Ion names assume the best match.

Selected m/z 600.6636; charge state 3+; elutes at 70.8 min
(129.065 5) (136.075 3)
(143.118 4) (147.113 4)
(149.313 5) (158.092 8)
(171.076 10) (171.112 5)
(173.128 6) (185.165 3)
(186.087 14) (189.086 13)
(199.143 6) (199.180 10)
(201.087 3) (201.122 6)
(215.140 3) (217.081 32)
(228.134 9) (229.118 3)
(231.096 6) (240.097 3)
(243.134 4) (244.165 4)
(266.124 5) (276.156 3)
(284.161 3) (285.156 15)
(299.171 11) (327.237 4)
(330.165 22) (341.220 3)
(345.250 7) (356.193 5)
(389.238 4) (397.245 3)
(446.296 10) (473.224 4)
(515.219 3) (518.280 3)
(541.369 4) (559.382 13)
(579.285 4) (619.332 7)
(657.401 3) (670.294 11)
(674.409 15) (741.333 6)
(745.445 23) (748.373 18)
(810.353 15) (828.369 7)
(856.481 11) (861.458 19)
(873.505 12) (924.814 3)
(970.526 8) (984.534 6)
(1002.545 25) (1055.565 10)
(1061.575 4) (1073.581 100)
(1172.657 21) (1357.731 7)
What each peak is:
mz,ion
147.113,y1 +K
345.250,y2 +K[Butyryl]
173.128,y2 2+
446.296,y3 +T
559.382,y4 +L
674.409,y5 +D
745.445,y6 +A
873.505,y7 +Q
1002.545,y8 +E
1073.581,y9 +A
1172.657,y10 +V
1357.731,y12 +NA
217.081,b2 +TD
330.165,b3 +L
327.237,y2-H2O
215.140,y3-NH3 2+
541.369,y4-H2O
856.481,y7-NH3
984.534,y8-H2O
1055.565,y9-H2O
189.086,a2
143.118,AV-CO internal
158.092,NA-CO internal
171.112,AV internal
186.087,NA internal
201.087,AE internal
201.122,DL-CO internal
228.134,IN internal
229.118,DL internal
285.156,NAV internal
299.171,INA internal
341.220,LIN internal
356.193,NAVA internal
Interpretation: TDLINAVAEQADLTK[Butyryl]K (90%)
Molecular formula: C78H134N20O28
Theoretical neutral mass: 1798.9676 Da
Mass error: +0.7 ppm
Cleavages seen: 13 of 15
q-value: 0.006
Protein: DNA-binding protein HU (hup, Q99U17)
Protein positions: 4-19
Species: Staphylococcus aureus
Measured neutral mass: 1798.969 Da
Order not fixed by the main ion series: T1-D2, N5-A6

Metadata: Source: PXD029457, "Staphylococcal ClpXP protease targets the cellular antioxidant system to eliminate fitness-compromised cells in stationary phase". Sample: Staphylococcus aureus. Digested with trypsin. Note that the instrument was Orbitrap Fusion Lumos.